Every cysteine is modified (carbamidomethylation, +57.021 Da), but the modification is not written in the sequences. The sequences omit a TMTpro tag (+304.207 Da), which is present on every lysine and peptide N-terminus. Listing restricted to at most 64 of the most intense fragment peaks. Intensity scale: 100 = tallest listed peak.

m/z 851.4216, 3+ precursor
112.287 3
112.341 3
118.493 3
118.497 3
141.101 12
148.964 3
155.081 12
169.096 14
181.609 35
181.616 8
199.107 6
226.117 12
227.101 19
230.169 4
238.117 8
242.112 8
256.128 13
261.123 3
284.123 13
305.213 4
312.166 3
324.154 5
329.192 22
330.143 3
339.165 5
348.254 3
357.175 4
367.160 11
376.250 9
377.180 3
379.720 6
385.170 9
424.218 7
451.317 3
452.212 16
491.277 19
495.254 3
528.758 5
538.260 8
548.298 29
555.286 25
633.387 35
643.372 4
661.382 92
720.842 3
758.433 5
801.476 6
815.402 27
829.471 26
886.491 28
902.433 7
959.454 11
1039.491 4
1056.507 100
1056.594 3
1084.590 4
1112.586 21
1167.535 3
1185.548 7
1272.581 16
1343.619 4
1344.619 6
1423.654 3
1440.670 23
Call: AN(deam)GLPAGPEPASEPGSPYPEGPR (prob. 99%)
Modified residues: deamidation on N2
Calculated mass: 2551.2515 Da
Share of listed intensity explained: 87%
Organism: Homo sapiens
Neutral mass: 2551.243 Da
Fragment annotation:
PA-CO internal	141.101
GP internal	155.081
PA internal	169.096
PE-CO internal	199.107
PAG internal	226.117
PE internal	227.101
PAS-H2O internal	238.117
PGS internal	242.112
PAS internal	256.128
PY internal	261.123
GPE internal	284.123
whole tag	305.213
y3-NH3	312.166
PEP internal	324.154
y3	329.192
PGSP internal	339.165
a1	348.254
b1	376.250
EPAS internal	385.170
PAGPE internal	452.212
b2	491.277
y10++	528.758
y5-NH3	538.260
b3	548.298
y5	555.286
a4	633.387
b4-H2O	643.372
b4	661.382
y14++	720.842
b5	758.433
a6	801.476
y7	815.402
b6	829.471
b7	886.491
y8	902.433
y9	959.454
y10	1056.507
a9	1084.590
b9	1112.586
y11-H2O	1167.535
y11	1185.548
y12	1272.581
y13	1343.619
y13 13C	1344.619
y14-NH3	1423.654
y14	1440.670

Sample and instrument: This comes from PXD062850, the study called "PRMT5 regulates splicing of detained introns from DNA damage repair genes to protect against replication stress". Organism: Homo sapiens. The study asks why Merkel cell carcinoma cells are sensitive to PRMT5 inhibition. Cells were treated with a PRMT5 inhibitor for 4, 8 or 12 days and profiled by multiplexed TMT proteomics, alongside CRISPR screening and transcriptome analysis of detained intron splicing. The sample: material: Merkel cell carcinoma cells. Digestion enzyme: trypsin. The instrument was Orbitrap Eclipse, and the fragmentation method was HCD.